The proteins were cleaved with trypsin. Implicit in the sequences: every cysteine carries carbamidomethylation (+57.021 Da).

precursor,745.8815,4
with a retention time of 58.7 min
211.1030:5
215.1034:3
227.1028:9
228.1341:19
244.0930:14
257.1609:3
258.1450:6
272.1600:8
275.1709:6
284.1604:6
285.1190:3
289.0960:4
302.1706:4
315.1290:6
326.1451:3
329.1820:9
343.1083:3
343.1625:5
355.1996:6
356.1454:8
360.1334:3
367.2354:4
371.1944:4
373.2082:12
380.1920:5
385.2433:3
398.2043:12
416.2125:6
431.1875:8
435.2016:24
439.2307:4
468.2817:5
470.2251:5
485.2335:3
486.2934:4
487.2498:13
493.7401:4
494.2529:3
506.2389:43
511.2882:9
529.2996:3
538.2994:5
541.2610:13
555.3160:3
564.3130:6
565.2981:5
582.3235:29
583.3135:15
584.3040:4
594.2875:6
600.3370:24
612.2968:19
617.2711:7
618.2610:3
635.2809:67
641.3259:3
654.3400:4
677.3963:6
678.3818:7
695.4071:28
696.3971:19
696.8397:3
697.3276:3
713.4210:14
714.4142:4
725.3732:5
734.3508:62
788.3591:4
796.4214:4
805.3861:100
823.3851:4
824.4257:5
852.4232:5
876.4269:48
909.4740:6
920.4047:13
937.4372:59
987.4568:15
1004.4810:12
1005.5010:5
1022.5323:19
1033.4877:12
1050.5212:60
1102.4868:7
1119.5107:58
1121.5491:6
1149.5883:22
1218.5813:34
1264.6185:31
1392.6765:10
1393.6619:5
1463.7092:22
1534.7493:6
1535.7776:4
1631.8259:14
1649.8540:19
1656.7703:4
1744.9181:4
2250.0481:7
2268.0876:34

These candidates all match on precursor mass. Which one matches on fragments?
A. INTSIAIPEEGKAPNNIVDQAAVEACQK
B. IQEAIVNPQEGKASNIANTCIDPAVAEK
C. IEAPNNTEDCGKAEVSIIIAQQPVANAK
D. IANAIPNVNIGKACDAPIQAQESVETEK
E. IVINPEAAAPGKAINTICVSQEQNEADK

It is A, INTSIAIPEEGKAPNNIVDQAAVEACQK. Looking at matched b and y ions, we get 18 for A, 3 for B, 0 for C, 1 for D and 0 for E.

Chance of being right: 99%
Assignments: y2 +QK (275.1709) | y3 +C (435.2016) | y4 +A (506.2389) | y5 +E (635.2809) | y6 +V (734.3508) | y7 +A (805.3861) | y8 +A (876.4269) | y9 +Q (1004.4810) | y10 +D (1119.5107) | y11 +V (1218.5813) | y21 (2268.0876) | b2 +IN (228.1341) | b3 +T (329.1820) | b4 +S (416.2125) | b5 +I (529.2996) | b6 +A (600.3370) | b7 +I (713.4210) | b16 (1649.8540) | y2-18 (257.1609) | y2-17 (258.1450) | y5-18 (617.2711) | y5-17 (618.2610) | y7-17 (788.3591) | y9-17 (987.4568) | y9-18(2+) (493.7401) | y10-17 (1102.4868) | b4-18 (398.2043) | b5-18 (511.2882) | b6-18 (582.3235) | b6-17 (583.3135) | b7-18 (695.4071) | b7-17 (696.3971) | b13-17(2+) (654.3400) | b16-18 (1631.8259) | b17-18 (1744.9181) | internal VD (215.1034) | internal PE (227.1028) | internal DQ (244.0930) | internal SIA (272.1600) | internal TSI-18 (284.1604) | internal CQ (289.0960) | internal TSI (302.1706) | internal DQA (315.1290) | internal PNN (326.1451) | internal VDQ (343.1625) | internal PEE (356.1454) | internal ACQ (360.1334) | internal AAVE (371.1944) | internal TSIA (373.2082) | internal SIAI (385.2433) | internal PNNI (439.2307) | internal PNNIV (538.2994) | internal PEEGK (541.2610) | internal PEEGKA (612.2968)